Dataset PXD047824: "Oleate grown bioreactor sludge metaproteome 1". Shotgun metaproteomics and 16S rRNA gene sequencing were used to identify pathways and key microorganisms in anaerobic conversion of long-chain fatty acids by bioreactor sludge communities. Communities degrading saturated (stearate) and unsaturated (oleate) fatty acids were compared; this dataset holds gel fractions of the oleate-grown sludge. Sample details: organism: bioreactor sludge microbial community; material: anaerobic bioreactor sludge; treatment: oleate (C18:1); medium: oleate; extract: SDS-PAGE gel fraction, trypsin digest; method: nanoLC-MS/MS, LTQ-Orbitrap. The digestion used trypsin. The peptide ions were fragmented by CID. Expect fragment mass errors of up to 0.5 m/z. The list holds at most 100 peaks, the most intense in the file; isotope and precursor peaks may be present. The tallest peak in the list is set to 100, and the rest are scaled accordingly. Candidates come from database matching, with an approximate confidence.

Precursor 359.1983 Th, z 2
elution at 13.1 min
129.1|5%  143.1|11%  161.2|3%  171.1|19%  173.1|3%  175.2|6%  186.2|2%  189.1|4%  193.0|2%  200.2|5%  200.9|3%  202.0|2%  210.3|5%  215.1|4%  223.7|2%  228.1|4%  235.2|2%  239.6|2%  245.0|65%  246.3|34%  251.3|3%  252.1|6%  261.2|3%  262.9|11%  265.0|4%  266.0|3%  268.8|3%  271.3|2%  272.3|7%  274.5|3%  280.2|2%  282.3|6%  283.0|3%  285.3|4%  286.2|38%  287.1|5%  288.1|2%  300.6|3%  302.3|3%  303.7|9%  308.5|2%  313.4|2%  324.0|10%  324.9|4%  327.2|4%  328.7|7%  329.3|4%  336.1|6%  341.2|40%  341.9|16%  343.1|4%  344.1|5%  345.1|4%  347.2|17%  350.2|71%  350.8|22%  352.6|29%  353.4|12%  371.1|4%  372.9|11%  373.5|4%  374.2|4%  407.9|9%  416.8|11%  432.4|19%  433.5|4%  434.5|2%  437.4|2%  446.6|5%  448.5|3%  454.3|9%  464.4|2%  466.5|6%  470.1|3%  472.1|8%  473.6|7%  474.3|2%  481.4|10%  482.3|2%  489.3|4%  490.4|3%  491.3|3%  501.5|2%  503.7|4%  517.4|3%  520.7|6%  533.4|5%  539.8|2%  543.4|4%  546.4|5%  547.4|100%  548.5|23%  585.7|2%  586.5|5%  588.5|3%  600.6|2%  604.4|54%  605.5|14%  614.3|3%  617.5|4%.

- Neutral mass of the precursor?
  That works out to 716.382 Da: (m/z − 1.00728) × 2.

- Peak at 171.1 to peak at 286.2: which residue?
  Peak-to-peak difference 115.1; matches aspartate (D), residue mass 115.0.

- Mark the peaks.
  175.2 -> y1 +R, 246.3 -> y2 +A, 432.4 -> y4 +SV, 547.4 -> y5 +D, 604.4 -> y6 +G, 171.1 -> b2 +LG, 286.2 -> b3 +D, 543.4 -> b6 +SVA, 454.3 -> b5-H2O, 143.1 -> a2, 350.2 -> prec-H2O^2, 433.5 -> y4 isotope, 548.5 -> y5 isotope, 605.5 -> y6 isotope

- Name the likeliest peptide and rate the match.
  LGDSVAR
Probability correct: 95%
Other candidates: nothing close